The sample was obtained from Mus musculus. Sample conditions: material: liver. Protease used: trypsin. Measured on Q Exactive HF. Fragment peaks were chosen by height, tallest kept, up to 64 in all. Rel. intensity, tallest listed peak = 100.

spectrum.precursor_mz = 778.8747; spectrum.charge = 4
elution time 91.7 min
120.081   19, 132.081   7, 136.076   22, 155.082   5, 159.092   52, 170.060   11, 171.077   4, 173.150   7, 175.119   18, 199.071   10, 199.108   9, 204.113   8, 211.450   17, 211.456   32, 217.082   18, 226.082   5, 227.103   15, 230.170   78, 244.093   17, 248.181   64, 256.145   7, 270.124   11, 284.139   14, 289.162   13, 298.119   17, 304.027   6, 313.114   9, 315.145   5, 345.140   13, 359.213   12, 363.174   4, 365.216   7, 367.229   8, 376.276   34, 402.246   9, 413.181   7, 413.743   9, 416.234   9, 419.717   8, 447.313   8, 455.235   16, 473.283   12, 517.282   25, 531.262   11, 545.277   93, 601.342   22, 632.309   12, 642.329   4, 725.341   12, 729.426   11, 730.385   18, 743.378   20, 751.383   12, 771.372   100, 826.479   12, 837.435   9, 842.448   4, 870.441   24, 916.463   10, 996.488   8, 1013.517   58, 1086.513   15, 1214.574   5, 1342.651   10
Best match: [TMT6plex]-EGEPEVTDQLEWQSNQPWEQALNR
Reliability: 0.99
Competing matches: nothing close
PTMs: a TMT 6/10/11-plex tag on the N-terminus
Elemental formula: C132[13C]4H203N36[15N]O47
Intensity explained: 64%
Cleavage: one end was not made by the enzyme
Stretches of unproven order: T7-D8, L10-Q13, S14-Q16
Fragment annotation: imm. W = 159.092, y1 = 175.119, int. TD-H2O = 199.071, int. EP-CO = 199.108, int. TD = 217.082, int. EP = 227.103, whole tag = 230.170, int. DQ = 244.093, int. PW-CO = 256.145, int. PW = 284.139, y2 = 289.162, int. WQ = 315.145, int. TDQ = 345.140, b1 = 359.213, y3 = 402.246, int. PWE = 413.181, b2 = 416.234, y4 = 473.283, a3 = 517.282, b3 = 545.277, y5 = 601.342, b4 = 642.329, y6 = 730.385, a5 = 743.378, b5 = 771.372, a6 = 842.448, b6 = 870.441, y7 = 916.463, y8-NH3 = 996.488, y8 = 1013.517, b8 = 1086.513, b9 = 1214.574, y11 = 1342.651